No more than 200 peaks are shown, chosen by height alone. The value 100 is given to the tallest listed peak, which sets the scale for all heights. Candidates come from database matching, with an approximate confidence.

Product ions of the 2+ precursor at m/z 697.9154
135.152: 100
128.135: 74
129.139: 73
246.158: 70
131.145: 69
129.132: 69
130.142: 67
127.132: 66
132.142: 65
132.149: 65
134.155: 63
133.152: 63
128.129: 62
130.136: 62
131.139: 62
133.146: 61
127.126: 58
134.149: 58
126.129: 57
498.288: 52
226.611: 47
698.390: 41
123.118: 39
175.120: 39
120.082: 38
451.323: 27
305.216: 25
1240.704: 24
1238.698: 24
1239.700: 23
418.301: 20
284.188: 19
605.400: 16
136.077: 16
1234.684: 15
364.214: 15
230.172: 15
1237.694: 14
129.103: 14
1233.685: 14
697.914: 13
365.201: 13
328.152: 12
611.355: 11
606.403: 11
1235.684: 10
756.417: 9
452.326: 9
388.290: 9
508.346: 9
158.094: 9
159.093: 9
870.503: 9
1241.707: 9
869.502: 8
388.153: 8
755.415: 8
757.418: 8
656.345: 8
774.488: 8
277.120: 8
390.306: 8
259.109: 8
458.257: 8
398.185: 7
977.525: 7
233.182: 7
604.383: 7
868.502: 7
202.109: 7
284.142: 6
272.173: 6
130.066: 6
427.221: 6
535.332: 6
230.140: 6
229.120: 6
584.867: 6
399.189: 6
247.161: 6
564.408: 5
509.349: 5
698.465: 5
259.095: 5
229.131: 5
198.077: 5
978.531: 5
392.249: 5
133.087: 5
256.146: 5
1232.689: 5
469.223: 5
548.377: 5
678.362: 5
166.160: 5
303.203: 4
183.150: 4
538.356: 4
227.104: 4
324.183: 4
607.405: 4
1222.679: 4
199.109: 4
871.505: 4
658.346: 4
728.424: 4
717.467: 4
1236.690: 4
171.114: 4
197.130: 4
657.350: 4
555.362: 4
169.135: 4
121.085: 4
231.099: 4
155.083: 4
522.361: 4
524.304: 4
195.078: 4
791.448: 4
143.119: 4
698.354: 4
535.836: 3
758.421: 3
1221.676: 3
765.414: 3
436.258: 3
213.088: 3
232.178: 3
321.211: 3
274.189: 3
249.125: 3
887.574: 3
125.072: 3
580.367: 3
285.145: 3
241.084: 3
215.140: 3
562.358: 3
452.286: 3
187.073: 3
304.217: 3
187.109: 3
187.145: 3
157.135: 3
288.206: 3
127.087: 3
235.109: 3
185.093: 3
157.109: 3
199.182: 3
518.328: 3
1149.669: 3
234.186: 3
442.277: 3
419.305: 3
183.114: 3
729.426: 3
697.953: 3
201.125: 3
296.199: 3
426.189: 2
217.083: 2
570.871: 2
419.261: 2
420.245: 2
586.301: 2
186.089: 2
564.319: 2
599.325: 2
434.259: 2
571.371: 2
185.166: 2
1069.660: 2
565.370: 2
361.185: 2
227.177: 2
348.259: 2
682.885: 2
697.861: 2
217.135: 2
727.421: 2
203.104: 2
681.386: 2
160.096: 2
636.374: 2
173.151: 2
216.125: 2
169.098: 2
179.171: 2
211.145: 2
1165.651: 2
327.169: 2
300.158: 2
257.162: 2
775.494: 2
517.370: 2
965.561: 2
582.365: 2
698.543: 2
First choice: (+304.21)-IWLGLFDAR 0.99
Molecular formula: C61[13C]7H104N14[15N]2O15
Error: +8.6 ppm
Share of listed intensity explained: 60%
Bonds covered: 8 of 8
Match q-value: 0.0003
Species: Mus musculus
Stretches of unproven order: none
Peak assignments: 120.08 [imm(F)]; 121.09 [imm(F) M+1]; 126.13 [reporter ion]; 127.13 [reporter ion]; 127.13 [reporter ion]; 128.13 [reporter ion]; 128.14 [reporter ion]; 129.13 [reporter ion]; 129.14 [reporter ion]; 130.14 [reporter ion]; 130.14 [reporter ion]; 131.14 [reporter ion]; 131.15 [reporter ion]; 132.14 [reporter ion]; 132.15 [reporter ion]; 133.15 [reporter ion]; 133.15 [reporter ion]; 134.15 [reporter ion]; 134.16 [reporter ion]; 135.15 [reporter ion]; 157.11 [y1-H2O]; 158.09 [y1-NH3]; 159.09 [imm(W)]; 160.10 [imm(W) M+1]; 175.12 [y1]; 229.13 [y2-NH3]; 246.16 [y2]; 247.16 [y2 M+1]; 305.22 [whole tag]; 361.19 [y3]; 390.31 [a1]; 418.30 [b1]; 419.31 [b1 M+1]; 604.38 [b2]; 678.36 [y6]; 697.91 [p++]; 717.47 [b3]; 774.49 [b4]; 775.49 [b4 M+1]; 791.45 [y7]; 887.57 [b5]; 977.53 [y8]; 978.53 [y8 M+1]; 1149.67 [b7]
Probably mixed in: (+304.21)-MYGVLPWNAFPGK(+304.21) (3+), giving 451.32 [y1]; 508.35 [y2]; 599.33 [b2]; 605.40 [y3]; 656.35 [b3]; 755.42 [b4]; 868.50 [b5]

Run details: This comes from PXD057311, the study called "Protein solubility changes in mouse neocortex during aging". The sample under study is from Mus musculus. Recorded for this sample: run type: fraction series; material: neocortex; fraction: basic pH fraction 54. The enzyme used for digestion was trypsin. Acquired on Orbitrap Exploris 480 with HCD.